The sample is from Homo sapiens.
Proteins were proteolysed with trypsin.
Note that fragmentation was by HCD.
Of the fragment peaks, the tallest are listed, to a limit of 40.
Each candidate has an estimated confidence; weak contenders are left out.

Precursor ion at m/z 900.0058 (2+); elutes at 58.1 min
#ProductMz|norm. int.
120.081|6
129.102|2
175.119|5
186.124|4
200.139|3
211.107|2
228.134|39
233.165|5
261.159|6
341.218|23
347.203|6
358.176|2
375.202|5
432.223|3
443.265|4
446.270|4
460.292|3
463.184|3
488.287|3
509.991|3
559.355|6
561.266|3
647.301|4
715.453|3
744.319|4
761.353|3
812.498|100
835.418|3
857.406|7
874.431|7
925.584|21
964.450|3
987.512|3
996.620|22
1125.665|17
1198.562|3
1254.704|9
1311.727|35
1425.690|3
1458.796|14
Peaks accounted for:
y(1)	175.119
y(3)	347.203
y(4)	446.270
y(5)	559.355
y(7)	715.453
y(8)	812.498
y(9)	925.584
y(10)	996.620
y(11)	1125.665
y(12)	1254.704
y(13)	1311.727
y(14)	1458.796
b(2)	228.134
b(3)	341.218
b(4)	488.287
b(8)	874.431
b(9)	987.512
b(2)-NH3	211.107
b(8)-NH3	857.406
a(2)	200.139
a(4)	460.292
internal LF-CO	233.165
internal LF	261.159
internal NLF	375.202
internal NLFG	432.223
internal FGEE	463.184
imm. F	120.081
Proposed peptide: INLFGEEALPGVLVTAR
Est. probability: 99%
Chemical formula: C82H135N21O24; Observed mass: 1797.997 Da; Residues the ladder does not order: I1-N2, G11-V12, T15-A16